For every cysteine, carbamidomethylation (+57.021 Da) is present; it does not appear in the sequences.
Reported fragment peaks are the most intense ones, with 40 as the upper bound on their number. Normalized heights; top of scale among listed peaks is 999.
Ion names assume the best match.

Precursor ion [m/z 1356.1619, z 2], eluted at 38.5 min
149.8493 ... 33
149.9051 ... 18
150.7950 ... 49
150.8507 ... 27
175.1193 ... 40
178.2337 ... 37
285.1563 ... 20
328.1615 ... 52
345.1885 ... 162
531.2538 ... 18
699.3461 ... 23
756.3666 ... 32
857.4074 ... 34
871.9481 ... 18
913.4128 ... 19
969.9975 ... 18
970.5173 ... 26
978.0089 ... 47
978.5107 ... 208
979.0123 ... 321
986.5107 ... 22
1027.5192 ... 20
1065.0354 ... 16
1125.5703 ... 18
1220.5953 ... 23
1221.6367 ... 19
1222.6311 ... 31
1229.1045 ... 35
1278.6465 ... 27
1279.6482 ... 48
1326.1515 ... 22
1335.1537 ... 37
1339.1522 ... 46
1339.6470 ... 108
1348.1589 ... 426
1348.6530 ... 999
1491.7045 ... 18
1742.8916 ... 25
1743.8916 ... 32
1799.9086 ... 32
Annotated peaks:
* 175.1193 = y1+
* 345.1885 = y3+
* 531.2538 = y5+
* 699.3461 = y7+
* 756.3666 = y8+
* 857.4074 = y9+
* 1027.5192 = y11+
* 1221.6367 = y13+
* 1278.6465 = y14+
* 978.0089 = y21++
* 913.4128 = b10+
* 328.1615 = y3-NH3+
Peptide candidates: {"QGAP[Oxidation]GASGDRGPP[Oxidation]GPVGPPGLTGPAGEP[Oxidation]GR": "very weak"}
Observed mass: 2710.309 Da

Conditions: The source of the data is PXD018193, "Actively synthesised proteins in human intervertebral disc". The sample derives from Homo sapiens. The sample: material: nucleus pulposus; clinical group: adolescent idiopathic scoliosis (young, non-degenerated); treatment: ex vivo explant culture with heavy arginine and lysine in hypoxia (1% oxygen); time: 7 days; medium: arginine- and lysine-free alpha-MEM with 10% dialysed FBS, Arg6 and Lys4. Digestion: trypsin. The spectra come from Orbitrap Fusion Lumos, and fragmentation was by HCD.